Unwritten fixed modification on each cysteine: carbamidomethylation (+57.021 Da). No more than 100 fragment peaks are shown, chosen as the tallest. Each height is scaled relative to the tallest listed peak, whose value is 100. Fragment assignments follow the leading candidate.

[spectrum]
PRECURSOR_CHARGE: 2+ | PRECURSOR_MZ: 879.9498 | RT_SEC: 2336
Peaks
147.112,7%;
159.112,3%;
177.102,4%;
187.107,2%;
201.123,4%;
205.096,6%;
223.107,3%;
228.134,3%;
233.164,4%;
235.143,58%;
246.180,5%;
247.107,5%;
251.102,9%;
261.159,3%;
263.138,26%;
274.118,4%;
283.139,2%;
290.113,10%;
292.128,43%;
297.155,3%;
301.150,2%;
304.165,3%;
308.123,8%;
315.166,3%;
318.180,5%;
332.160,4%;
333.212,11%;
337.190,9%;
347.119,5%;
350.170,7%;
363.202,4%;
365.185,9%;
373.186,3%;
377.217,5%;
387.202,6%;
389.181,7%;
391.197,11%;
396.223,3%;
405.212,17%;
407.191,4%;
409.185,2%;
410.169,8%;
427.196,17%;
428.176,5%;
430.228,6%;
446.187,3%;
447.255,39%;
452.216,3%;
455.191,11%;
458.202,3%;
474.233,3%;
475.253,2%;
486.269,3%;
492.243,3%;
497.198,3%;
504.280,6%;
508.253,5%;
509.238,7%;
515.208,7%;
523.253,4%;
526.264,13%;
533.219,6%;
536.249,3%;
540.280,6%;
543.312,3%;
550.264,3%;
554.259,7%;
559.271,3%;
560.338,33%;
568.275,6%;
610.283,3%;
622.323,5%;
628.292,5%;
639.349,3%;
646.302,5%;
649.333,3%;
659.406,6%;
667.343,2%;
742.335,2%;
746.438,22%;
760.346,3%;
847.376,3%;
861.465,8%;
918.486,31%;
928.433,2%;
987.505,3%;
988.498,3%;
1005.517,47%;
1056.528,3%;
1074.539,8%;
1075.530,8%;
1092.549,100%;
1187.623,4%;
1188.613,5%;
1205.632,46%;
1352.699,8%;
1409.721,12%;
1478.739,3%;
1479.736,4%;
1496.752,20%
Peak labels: 147.11 = y1; 246.18 = y2; 333.21 = y3; 447.26 = y4; 560.34 = y5; 659.41 = y6; 746.44 = y7; 861.47 = y8; 918.49 = y9; 1005.52 = y10; 1092.55 = y11; 1205.63 = y12; 1352.70 = y13; 1409.72 = y14; 1496.75 = y15; 263.14 = b2; 350.17 = b3; 407.19 = b4; 554.26 = b5; 667.34 = b6; 430.23 = y4-NH3; 543.31 = y5-NH3; 987.51 = y10-H2O; 988.50 = y10-NH3; 1074.54 = y11-H2O; 1075.53 = y11-NH3; 1187.62 = y12-H2O; 1188.61 = y12-NH3; 1478.74 = y15-H2O; 1479.74 = y15-NH3; 332.16 = b3-H2O; 389.18 = b4-H2O; 536.25 = b5-H2O; 649.33 = b6-H2O; 235.14 = a2; 526.26 = a5; 639.35 = a6; 159.11 = int. SV-CO; 177.10 = int. GF-CO; 187.11 = int. SV; 201.12 = int. LS; 205.10 = int. GF; 223.11 = int. YS-CO; 228.13 = int. IN; 233.16 = int. FL-CO; 251.10 = int. YS; 261.16 = int. FL; 274.12 = int. SGF-H2O; 283.14 = int. NSV-H2O; 290.11 = int. YSG-H2O; 292.13 = int. SGF; 297.16 = int. INS-H2O; 301.15 = int. NSV; 308.12 = int. YSG; 315.17 = int. INS; 318.18 = int. GFL; 347.12 = int. SSGD; 405.21 = int. SGFL; 455.19 = int. YSGF
Possible identities:
  VYSGFLSSGDSVINSVK 0.99
PTMs: none | Formula: C78H123N19O27 | Monoisotopic mass: 1757.8836 Da | Error: +0.8 ppm | Bonds covered: 15 of 16 | Neutral mass: 1757.885 Da

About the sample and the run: The enzyme used for digestion was trypsin. MS2 spectra: HCD, acquired on Orbitrap Fusion Lumos.